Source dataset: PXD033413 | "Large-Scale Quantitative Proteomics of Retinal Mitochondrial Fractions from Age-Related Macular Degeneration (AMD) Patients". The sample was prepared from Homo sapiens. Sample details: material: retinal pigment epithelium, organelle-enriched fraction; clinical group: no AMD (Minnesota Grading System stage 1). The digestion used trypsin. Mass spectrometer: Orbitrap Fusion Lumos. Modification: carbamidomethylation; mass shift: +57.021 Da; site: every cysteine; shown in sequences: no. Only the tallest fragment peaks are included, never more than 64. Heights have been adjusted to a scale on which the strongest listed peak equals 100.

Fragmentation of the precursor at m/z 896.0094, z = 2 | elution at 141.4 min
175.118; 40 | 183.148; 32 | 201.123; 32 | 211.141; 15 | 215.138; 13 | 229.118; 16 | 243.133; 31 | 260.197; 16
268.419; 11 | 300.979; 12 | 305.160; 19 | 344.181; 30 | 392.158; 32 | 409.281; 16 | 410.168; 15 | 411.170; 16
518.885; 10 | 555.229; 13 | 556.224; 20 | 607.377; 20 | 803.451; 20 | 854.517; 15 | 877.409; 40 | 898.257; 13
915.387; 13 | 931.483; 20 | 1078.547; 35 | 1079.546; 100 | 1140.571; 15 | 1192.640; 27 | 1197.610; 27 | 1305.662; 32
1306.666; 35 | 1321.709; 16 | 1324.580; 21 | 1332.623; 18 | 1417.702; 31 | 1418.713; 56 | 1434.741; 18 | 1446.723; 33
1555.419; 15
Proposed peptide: DILKDEETLTLFLIK
Posterior probability: 90%
Close rivals: nothing close
From protein: Retinal-specific phospholipid-transporting ATPase ABCA4 (ABCA4, P78363)
Residues the ladder does not order: D1-I2, L3-K4, D5-F12, I14-K15
Marked peaks: [(201.123, "a2"), (229.118, "b2"), (260.197, "y2"), (1140.571, "b10-H2O"), (1321.709, "y11"), (1418.713, "b12")]